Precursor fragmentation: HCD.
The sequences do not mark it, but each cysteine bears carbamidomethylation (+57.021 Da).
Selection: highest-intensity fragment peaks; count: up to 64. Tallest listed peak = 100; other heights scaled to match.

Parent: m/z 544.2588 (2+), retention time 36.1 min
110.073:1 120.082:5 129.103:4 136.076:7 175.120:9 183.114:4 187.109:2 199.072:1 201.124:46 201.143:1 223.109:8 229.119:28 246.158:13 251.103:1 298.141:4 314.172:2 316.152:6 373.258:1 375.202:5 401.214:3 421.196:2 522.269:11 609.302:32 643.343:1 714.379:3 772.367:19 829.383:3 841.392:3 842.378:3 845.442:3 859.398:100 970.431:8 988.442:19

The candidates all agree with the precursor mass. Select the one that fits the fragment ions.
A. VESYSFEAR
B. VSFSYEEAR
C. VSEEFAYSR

Option A.

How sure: almost certain
Peak annotations: 120.082 -> imm F, 136.076 -> imm Y, 175.120 -> y1, 201.124 -> a2, 223.109 -> internal SY-CO, 229.119 -> b2, 246.158 -> y2, 251.103 -> internal SY, 298.141 -> b3-H2O, 316.152 -> b3, 375.202 -> y3, 421.196 -> y7-H2O²⁺, 522.269 -> y4, 609.302 -> y5, 772.367 -> y6, 841.392 -> y7-H2O, 842.378 -> y7-NH3, 859.398 -> y7, 970.431 -> y8-H2O, 988.442 -> y8